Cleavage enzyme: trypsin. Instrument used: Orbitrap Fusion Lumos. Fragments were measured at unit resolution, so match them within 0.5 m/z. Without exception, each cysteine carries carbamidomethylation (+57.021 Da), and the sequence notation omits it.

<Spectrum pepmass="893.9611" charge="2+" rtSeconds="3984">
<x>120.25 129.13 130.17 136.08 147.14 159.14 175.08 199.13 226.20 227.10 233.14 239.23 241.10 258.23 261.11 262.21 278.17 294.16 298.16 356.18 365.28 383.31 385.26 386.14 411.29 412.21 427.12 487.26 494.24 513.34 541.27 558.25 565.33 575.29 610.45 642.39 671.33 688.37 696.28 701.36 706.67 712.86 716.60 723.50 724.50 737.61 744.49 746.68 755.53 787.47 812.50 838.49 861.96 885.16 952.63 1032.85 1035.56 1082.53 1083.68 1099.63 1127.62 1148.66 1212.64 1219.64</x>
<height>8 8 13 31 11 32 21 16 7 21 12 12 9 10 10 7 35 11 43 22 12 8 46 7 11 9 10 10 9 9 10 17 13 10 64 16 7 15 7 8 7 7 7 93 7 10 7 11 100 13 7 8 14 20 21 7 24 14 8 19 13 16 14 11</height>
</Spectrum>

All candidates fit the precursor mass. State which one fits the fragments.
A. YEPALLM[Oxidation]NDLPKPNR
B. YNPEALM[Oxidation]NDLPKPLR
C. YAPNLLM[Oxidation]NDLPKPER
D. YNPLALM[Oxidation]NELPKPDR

YNPEALM[Oxidation]NDLPKPLR, labeled B. Matched b and y ions by option: 5 for A, 17 for B, 4 for C and 7 for D.

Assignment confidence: high
Assigned peaks: 175.08 y1 | 261.11 b2-NH3 | 278.17 b2 | 385.26 y3 | 386.14 y3 13C | 487.26 b4-NH3 | 513.34 y4 | 558.25 b5-NH3 | 575.29 b5 | 610.45 y5 | 642.39 y11++ | 671.33 b6-NH3 | 688.37 b6 | 723.50 y6 | 724.50 y6 13C | 755.53 y13++ | 812.50 y14++ | 838.49 y7 | 885.16 prec-H2O++ | 952.63 y8 | 1099.63 y9 | 1212.64 y10